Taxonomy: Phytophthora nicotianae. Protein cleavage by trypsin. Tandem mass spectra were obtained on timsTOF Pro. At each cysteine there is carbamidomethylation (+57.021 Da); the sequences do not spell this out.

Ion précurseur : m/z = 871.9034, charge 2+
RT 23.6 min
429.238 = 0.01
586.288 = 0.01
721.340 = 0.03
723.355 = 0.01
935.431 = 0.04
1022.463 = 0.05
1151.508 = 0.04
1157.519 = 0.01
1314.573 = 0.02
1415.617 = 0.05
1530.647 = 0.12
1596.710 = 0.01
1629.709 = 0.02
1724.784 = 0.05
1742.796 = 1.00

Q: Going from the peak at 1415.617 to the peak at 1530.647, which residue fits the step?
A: Gap 115.030: aspartate (D), residue mass 115.027.

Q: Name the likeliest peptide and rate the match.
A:
* LVDTYESPDHYFEK (0.99)

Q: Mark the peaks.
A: b4 = 429.24, y4 = 586.29, b6 = 721.34, y5 = 723.36, y7 = 935.43, y8 = 1022.46, y9 = 1151.51, b10 = 1157.52, y10 = 1314.57, y11 = 1415.62, y12 = 1530.65, b13 = 1596.71, y13 = 1629.71, precursor = 1742.80

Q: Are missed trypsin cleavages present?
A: Missed sites: 0.

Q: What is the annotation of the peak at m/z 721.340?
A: m/z 721.340 is due to b6, that is, the first 6 residues (LVDTYE), charge 1+.